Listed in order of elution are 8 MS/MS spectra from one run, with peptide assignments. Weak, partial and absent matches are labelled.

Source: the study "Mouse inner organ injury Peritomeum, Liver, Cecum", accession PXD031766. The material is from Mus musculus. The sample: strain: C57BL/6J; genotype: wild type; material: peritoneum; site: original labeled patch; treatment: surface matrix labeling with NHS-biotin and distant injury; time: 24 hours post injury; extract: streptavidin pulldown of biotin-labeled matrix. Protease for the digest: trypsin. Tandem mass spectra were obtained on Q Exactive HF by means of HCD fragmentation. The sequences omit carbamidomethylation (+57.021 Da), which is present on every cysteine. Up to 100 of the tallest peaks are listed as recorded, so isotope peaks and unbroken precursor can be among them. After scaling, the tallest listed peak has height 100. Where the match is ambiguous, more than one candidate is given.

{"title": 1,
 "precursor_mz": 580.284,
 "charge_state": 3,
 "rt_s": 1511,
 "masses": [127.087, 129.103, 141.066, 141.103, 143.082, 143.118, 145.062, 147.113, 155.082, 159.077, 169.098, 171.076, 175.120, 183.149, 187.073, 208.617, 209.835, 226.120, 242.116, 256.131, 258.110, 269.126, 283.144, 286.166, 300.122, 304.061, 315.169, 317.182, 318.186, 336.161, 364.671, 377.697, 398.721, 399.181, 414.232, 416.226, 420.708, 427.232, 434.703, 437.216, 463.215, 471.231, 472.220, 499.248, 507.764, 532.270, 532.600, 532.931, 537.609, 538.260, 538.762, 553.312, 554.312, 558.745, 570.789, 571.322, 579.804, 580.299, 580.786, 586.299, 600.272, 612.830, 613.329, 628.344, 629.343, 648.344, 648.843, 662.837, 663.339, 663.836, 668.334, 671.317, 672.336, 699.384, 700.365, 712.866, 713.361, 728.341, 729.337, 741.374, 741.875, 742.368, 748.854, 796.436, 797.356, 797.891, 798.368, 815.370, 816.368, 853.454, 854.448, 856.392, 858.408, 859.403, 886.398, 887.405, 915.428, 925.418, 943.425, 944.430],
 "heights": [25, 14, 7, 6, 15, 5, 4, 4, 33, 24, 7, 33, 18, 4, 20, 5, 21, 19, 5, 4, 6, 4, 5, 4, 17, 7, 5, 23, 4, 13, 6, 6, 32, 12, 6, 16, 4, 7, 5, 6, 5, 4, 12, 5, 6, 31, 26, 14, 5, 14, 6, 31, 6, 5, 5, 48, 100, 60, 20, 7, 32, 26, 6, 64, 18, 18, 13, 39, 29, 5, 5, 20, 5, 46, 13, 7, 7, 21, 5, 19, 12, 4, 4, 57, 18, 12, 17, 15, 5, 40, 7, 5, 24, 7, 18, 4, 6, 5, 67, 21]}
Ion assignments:
m/z 175.120: y(1)
m/z 571.322: y(5)
m/z 286.166: y(5) 2+
m/z 628.344: y(6)
m/z 699.384: y(7)
m/z 796.436: y(8)
m/z 398.721: y(8) 2+
m/z 853.454: y(9)
m/z 427.232: y(9) 2+
m/z 471.231: b(5)
m/z 600.272: b(6)
m/z 671.317: b(7)
m/z 336.161: b(7) 2+
m/z 728.341: b(8)
m/z 364.671: b(8) 2+
m/z 815.370: b(9)
m/z 886.398: b(10)
m/z 943.425: b(11)
m/z 472.220: b(11) 2+
m/z 797.356: b(9)-H2O
m/z 399.181: b(9)-H2O 2+
m/z 434.703: b(10)-H2O 2+
m/z 925.418: b(11)-H2O
m/z 463.215: b(11)-H2O 2+
m/z 858.408: a(10)
m/z 915.428: a(11)
m/z 127.087: internal GP-CO
m/z 141.066: internal SA-H2O
m/z 141.103: internal PA-CO
m/z 143.082: internal P[Oxidation]G-CO
m/z 145.062: internal GS
m/z 155.082: internal GP
m/z 159.077: internal SA
m/z 169.098: internal PA
m/z 171.076: internal P[Oxidation]G
m/z 187.073: internal GE
m/z 226.120: internal AGP
m/z 242.116: internal AGP[Oxidation]
m/z 258.110: internal GSP[Oxidation]
m/z 283.144: internal GPAG
m/z 300.122: internal P[Oxidation]GE
m/z 629.343: y(6) M+1
m/z 816.368: b(9) M+1
m/z 887.405: b(10) M+1
m/z 944.430: b(11) M+1
Top candidate: RGSP[Oxidation]GEAGSAGPAGP[Oxidation]P[Oxidation]GLR (35%)

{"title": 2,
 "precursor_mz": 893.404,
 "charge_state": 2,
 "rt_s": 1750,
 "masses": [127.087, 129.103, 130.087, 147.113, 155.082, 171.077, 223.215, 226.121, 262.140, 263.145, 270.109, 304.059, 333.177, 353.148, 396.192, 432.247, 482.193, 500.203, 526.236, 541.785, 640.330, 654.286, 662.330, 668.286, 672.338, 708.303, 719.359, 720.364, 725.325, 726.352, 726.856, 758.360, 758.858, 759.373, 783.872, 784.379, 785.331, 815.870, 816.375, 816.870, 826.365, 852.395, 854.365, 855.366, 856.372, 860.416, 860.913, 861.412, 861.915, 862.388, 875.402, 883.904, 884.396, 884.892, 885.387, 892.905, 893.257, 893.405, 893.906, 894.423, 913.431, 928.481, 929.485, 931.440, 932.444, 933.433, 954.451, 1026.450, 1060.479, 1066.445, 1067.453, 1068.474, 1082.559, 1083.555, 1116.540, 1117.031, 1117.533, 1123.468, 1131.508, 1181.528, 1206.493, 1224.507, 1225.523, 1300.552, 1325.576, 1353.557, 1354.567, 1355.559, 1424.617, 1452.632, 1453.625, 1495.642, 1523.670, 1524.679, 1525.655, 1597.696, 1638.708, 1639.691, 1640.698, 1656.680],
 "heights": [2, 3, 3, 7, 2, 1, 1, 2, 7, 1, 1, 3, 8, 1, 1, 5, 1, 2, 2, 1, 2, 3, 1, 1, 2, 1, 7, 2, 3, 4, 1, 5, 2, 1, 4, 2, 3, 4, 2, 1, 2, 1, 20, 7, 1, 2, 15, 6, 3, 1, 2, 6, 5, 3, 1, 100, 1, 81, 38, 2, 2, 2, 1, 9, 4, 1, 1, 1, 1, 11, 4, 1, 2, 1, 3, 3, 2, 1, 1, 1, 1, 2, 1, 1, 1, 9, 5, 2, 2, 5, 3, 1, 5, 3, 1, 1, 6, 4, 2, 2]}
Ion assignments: no ion series assigned
Top candidate: no peptide assigned

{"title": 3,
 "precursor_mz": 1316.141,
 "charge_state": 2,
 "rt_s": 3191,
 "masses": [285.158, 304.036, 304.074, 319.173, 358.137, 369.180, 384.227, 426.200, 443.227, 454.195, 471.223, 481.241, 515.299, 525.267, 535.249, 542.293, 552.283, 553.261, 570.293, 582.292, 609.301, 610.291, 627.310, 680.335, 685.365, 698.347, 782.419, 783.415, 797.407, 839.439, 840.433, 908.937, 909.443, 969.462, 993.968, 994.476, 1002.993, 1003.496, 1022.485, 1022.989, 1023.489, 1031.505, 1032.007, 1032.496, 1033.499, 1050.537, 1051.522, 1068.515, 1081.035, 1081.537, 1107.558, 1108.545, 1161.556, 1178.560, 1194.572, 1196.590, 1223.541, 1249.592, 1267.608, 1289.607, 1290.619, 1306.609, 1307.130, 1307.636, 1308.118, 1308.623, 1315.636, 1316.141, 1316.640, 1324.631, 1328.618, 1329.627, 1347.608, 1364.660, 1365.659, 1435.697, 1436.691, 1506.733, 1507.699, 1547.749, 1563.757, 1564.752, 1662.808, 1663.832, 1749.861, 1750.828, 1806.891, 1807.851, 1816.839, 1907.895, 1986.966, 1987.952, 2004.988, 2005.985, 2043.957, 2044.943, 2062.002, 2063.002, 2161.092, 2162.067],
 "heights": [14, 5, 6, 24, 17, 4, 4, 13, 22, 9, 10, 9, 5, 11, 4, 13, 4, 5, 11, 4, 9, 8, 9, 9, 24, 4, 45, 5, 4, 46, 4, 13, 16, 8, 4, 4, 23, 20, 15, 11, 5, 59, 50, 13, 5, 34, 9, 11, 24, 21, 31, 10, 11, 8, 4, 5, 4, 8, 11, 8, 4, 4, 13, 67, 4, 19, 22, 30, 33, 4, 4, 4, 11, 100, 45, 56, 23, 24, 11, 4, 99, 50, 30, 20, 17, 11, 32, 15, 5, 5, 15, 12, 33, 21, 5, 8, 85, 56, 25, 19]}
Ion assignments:
m/z 319.173: y(3)
m/z 515.299: y(5)
m/z 685.365: y(7)
m/z 782.419: y(8)
m/z 839.439: y(9)
m/z 1050.537: y(11)
m/z 1107.558: y(12)
m/z 1194.572: y(13)
m/z 1307.636: y(14)
m/z 1364.660: y(15)
m/z 1435.697: y(16)
m/z 1506.733: y(17)
m/z 1563.757: y(18)
m/z 1662.808: y(19)
m/z 1749.861: y(20)
m/z 1806.891: y(21)
m/z 2004.988: y(23)
m/z 1002.993: y(23) 2+
m/z 2062.002: y(24)
m/z 1031.505: y(24) 2+
m/z 2161.092: y(25)
m/z 1081.035: y(25) 2+
m/z 358.137: b(4)
m/z 471.223: b(5)
m/z 570.293: b(6)
m/z 627.310: b(7)
m/z 969.462: b(11)
m/z 1196.590: b(14)
m/z 1289.607: y(14)-H2O
m/z 1986.966: y(23)-H2O
m/z 2044.943: y(24)-NH3
m/z 1022.485: y(24)-H2O 2+
m/z 454.195: b(5)-NH3
m/z 552.283: b(6)-H2O
m/z 553.261: b(6)-NH3
m/z 609.301: b(7)-H2O
m/z 610.291: b(7)-NH3
m/z 1051.522: b(12)-NH3
m/z 1108.545: b(13)-NH3
m/z 1507.699: b(18)-NH3
m/z 443.227: a(5)
m/z 542.293: a(6)
m/z 1307.130: parent-H2O 2+
m/z 1316.141: parent 2+
m/z 285.158: internal NGI
m/z 384.227: internal NGIV
m/z 1003.496: y(23) 2+ M+1
m/z 1022.989: y(24)-H2O 2+ M+1
m/z 1023.489: y(24)-H2O 2+ M+2
m/z 1032.007: y(24) 2+ M+1
m/z 1081.537: y(25) 2+ M+1
m/z 1290.619: y(14)-H2O M+1
m/z 1316.640: parent 2+ M+1
m/z 1365.659: y(15) M+1
m/z 1436.691: y(16) M+1
m/z 1564.752: y(18) M+1
m/z 2005.985: y(23) M+1
m/z 2063.002: y(24) M+1
Top candidate: GENGIVGPTGSVGAAGP[Oxidation]SGPNGPP[Oxidation]GPVGSR (75%)

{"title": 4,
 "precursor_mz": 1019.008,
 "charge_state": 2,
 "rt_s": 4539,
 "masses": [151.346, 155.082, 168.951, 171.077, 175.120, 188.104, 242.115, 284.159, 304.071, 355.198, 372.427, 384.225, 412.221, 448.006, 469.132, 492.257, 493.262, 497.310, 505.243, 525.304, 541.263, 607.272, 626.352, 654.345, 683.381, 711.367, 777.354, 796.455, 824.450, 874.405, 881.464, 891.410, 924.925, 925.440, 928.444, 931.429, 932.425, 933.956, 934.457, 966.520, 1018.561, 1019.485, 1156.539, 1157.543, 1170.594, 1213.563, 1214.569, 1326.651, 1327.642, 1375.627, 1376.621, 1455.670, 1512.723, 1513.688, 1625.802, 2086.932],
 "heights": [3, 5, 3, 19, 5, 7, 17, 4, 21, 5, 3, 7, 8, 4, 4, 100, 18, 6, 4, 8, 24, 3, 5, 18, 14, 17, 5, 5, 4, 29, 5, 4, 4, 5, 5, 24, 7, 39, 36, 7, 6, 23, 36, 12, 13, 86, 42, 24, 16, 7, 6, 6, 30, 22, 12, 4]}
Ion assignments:
m/z 175.120: y(1)
m/z 492.257: y(4)
m/z 777.354: y(7)
m/z 874.405: y(8)
m/z 931.429: y(9)
m/z 1156.539: y(11)
m/z 1213.563: y(12)
m/z 1326.651: y(13)
m/z 1455.670: y(14)
m/z 1512.723: y(15)
m/z 1625.802: y(16)
m/z 933.956: y(19) 2+
m/z 284.159: b(3)
m/z 412.221: b(5)
m/z 525.304: b(6)
m/z 711.367: b(8)
m/z 824.450: b(9)
m/z 881.464: b(10)
m/z 925.440: y(19)-NH3 2+
m/z 384.225: a(5)
m/z 497.310: a(6)
m/z 796.455: a(9)
m/z 155.082: internal GP
m/z 171.077: internal P[Oxidation]G
m/z 242.115: internal P[Oxidation]GA
m/z 355.198: internal LP[Oxidation]GA
m/z 541.263: internal P[Oxidation]GALGE
m/z 493.262: y(4) M+1
m/z 932.425: y(9) M+1
m/z 934.457: y(19) 2+ M+1
m/z 1157.543: y(11) M+1
m/z 1214.569: y(12) M+1
Top candidate: GLP[Oxidation]GALGEIGPQGPP[Oxidation]GDP[Oxidation]GFR (75%)

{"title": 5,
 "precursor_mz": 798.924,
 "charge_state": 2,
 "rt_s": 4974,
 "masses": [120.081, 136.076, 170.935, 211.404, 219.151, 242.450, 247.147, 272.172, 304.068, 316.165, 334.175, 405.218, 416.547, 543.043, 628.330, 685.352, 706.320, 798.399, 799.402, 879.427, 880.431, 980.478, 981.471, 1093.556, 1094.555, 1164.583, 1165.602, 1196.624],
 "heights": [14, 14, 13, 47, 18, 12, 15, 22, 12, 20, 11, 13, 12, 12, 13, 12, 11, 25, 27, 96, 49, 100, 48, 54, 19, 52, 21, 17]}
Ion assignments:
m/z 272.172: y(2)
m/z 879.427: y(7)
m/z 980.478: y(8)
m/z 1093.556: y(9)
m/z 1164.583: y(10)
m/z 247.147: b(2)
m/z 334.175: b(3)
m/z 1196.624: b(11)
m/z 316.165: b(3)-H2O
m/z 219.151: a(2)
m/z 120.081: imm F
m/z 880.431: y(7) M+1
m/z 1094.555: y(9) M+1
Top candidate: VFSVAITP[Oxidation]DHLEPR (55%); alternatively VFSVAITPDH[Oxidation]LEPR (15%)
Same sequence; the site is what is uncertain.

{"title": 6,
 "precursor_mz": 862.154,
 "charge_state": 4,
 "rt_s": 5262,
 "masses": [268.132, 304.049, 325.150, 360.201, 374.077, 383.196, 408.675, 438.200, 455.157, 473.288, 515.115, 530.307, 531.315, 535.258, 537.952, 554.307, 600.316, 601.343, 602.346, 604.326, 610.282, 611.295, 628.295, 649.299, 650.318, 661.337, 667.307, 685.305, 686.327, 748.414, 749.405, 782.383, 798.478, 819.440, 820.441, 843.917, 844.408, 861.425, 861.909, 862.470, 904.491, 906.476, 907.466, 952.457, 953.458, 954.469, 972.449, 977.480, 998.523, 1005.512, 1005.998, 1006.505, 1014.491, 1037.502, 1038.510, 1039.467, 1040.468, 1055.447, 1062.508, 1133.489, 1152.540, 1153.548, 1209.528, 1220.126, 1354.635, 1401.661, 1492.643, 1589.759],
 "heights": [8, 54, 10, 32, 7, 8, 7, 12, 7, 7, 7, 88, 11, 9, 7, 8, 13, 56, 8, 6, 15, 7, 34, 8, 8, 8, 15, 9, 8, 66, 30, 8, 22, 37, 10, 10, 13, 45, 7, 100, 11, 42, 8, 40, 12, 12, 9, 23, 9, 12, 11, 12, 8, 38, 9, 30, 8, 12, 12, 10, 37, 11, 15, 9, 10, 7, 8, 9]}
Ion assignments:
m/z 360.201: y(3)
m/z 473.288: y(4)
m/z 530.307: y(5)
m/z 601.343: y(6)
m/z 748.414: y(7)
m/z 819.440: y(8)
m/z 906.476: y(9)
m/z 1037.502: y(10)
m/z 1589.759: y(16)
m/z 843.917: y(17) 2+
m/z 977.480: y(20) 2+
m/z 1005.998: y(21) 2+
m/z 1062.508: y(22) 2+
m/z 628.295: b(7)
m/z 685.305: b(8)
m/z 782.383: b(9)
m/z 1039.467: b(12)
m/z 1152.540: b(13)
m/z 1209.528: b(14)
m/z 1492.643: b(17)
m/z 610.282: b(7)-H2O
m/z 667.307: b(8)-H2O
m/z 268.132: internal GPP[Oxidation]
m/z 325.150: internal GPP[Oxidation]G
m/z 438.200: internal P[Oxidation]GPP[Oxidation]G
m/z 531.315: y(5) M+1
m/z 602.346: y(6) M+1
m/z 820.441: y(8) M+1
m/z 1006.505: y(21) 2+ M+1
m/z 1038.510: y(10) M+1
m/z 1040.468: b(12) M+1
m/z 1153.548: b(13) M+1
Top candidate: SGETGPVGPP[Oxidation]GSP[Oxidation]GP[Oxidation]P[Oxidation]GPP[Oxidation]GPP[Oxidation]GPGIDMSAFAGLGQR (55%); alternatively SGETGPVGPP[Oxidation]GSP[Oxidation]GP[Oxidation]P[Oxidation]GPPGPP[Oxidation]GP[Oxidation]GIDMSAFAGLGQR (5%)
Same sequence; the site is what is uncertain.

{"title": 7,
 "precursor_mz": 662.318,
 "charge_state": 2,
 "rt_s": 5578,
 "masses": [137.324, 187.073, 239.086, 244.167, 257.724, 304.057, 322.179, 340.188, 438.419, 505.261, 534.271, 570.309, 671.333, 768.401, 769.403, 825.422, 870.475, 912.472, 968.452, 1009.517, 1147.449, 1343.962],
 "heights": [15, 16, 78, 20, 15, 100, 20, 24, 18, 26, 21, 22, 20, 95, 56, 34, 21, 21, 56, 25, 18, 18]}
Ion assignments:
m/z 768.401: y(8)
m/z 825.422: y(9)
m/z 912.472: y(10)
m/z 1009.517: y(11)
m/z 505.261: y(11) 2+
m/z 187.073: b(2)
m/z 769.403: y(8) M+1
Top candidate: GEAGPSGPP[Oxidation]GPTGAR (35%)

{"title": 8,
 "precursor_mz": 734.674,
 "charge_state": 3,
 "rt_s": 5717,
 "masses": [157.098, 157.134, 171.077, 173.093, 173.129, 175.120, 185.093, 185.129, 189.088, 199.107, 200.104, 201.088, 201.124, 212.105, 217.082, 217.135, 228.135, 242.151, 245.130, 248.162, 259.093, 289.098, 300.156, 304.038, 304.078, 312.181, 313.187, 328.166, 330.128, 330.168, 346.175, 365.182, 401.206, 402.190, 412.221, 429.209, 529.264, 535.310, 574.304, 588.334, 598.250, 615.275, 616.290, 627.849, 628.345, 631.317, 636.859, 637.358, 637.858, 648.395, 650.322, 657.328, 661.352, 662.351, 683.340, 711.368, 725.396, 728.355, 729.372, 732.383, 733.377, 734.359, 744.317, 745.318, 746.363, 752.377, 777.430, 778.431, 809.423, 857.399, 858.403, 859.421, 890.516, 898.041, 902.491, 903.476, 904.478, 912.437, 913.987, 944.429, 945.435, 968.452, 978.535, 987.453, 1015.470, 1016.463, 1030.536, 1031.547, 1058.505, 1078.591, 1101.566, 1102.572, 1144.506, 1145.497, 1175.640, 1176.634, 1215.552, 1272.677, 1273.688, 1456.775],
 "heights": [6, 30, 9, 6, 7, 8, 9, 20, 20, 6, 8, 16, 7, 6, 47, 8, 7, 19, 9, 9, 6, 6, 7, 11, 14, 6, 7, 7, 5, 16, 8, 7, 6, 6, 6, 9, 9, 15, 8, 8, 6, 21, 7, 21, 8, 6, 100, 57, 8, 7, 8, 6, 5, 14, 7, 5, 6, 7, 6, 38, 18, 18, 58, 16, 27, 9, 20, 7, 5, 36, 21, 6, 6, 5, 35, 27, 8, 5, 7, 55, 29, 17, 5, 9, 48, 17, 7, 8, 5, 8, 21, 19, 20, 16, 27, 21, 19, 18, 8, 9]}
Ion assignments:
m/z 615.275: y(5)
m/z 744.317: y(6)
m/z 857.399: y(7)
m/z 429.209: y(7) 2+
m/z 944.429: y(8)
m/z 1015.470: y(9)
m/z 1144.506: y(10)
m/z 1215.552: y(11)
m/z 217.082: b(2)
m/z 330.168: b(3)
m/z 529.264: b(5)
m/z 616.290: b(6)
m/z 729.372: b(7)
m/z 987.453: b(9)
m/z 1058.505: b(10)
m/z 598.250: y(5)-NH3
m/z 711.368: b(7)-H2O
m/z 189.088: a(2)
m/z 313.187: internal LQA
m/z 330.128: internal EEA
m/z 401.206: internal ASLE
m/z 745.318: y(6) M+1
m/z 858.403: y(7) M+1
m/z 945.435: y(8) M+1
Top candidate: SELQASLEEAEASLEH[Oxidation]EEGK (85%)